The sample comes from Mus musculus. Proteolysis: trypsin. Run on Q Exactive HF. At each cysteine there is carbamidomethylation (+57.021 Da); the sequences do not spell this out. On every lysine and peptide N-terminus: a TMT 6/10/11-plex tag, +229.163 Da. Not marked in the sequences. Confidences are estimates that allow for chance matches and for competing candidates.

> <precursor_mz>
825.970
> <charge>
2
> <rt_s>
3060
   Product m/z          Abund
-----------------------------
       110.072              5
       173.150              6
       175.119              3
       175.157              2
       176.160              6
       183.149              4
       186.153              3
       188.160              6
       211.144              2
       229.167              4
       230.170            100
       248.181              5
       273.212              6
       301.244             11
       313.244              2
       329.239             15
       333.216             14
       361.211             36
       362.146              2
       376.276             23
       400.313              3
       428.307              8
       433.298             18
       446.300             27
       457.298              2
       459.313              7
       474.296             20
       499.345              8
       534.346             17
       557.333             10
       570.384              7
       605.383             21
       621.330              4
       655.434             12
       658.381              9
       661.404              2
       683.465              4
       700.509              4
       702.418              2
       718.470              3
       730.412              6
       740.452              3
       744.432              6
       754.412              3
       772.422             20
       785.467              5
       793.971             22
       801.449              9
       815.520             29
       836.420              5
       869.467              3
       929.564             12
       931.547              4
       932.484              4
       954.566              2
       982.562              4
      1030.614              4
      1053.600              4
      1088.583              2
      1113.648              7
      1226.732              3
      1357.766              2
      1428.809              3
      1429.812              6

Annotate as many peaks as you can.
y1: 376.276
y2: 433.298
y3: 534.346
y4: 605.383
y5: 718.470
y6: 815.520
y7: 929.564
y8: 1030.614
b1: 361.211
b2: 474.296
b3: 621.330
b5: 836.420
y9-CH4SO: 1113.648
y10-CH4SO: 1226.732
b3-CH4SO: 557.333
b4-CH4SO: 658.381
b5-CH4SO: 772.422
b7-CH4SO: 982.562
b8-CH4SO: 1053.600
a1: 333.216
a2: 446.300
prec-CH4SO²⁺: 793.971
tag ion: 230.170

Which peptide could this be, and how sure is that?
MIM(+15.99)TNPIATGK
Confidence in the match: firm

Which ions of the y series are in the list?
y1, y2, y3, y4, y5, y6, y7 and y8.